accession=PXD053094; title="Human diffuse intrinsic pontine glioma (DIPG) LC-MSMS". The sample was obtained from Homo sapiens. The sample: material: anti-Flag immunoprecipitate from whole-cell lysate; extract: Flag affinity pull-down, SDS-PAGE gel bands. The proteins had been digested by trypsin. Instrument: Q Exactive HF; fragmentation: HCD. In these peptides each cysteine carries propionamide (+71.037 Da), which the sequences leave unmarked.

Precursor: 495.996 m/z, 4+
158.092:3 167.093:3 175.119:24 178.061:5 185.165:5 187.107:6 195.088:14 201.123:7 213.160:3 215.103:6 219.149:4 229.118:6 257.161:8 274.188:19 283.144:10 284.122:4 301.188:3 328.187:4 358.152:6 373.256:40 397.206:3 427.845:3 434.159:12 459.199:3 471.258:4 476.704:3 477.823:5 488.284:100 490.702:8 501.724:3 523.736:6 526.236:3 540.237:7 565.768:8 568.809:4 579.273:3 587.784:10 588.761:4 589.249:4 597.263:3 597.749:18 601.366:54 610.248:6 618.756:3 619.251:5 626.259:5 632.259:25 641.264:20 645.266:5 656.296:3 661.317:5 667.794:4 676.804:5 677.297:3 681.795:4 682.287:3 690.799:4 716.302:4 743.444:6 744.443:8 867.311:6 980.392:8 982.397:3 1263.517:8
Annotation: y1 +R (175.119), y2 +V (274.188), y3 +V (373.256), y4 +D (488.284), y5 +L (601.366), y5²⁺ (301.188), b2 +GH (195.088), b3 +Y (358.152), b4 +T (459.199), b6 +EG (645.266), b7 +A (716.302), b8 +E[Cation:Na] (867.311), b8²⁺ (434.159), b9 +L (980.392), b9²⁺ (490.702), b10²⁺ +V (540.237), b11²⁺ +D (597.749), b12²⁺ +S (641.264), b13²⁺ +V (690.799), y1-NH3 (158.092), y2-NH3 (257.161), y4-NH3 (471.258), b11-H2O²⁺ (588.761), b12-H2O (1263.517), b12-H2O²⁺ (632.259), b13-H2O²⁺ (681.795), a2 (167.093), int(LV-CO) (185.165), int(SV) (187.107), int(LD-CO) (201.123), int(LV) (213.160), int(VD) (215.103), int(LD) (229.118), int(LVD) (328.187)
Peptide: GHYTEGAELVDSVLDVVR and a sodium ion in place of a proton (+21.982 Da), position not fixed by the fragments
Confidence: probable
Other candidates: none
Observed mass: 1979.955 Da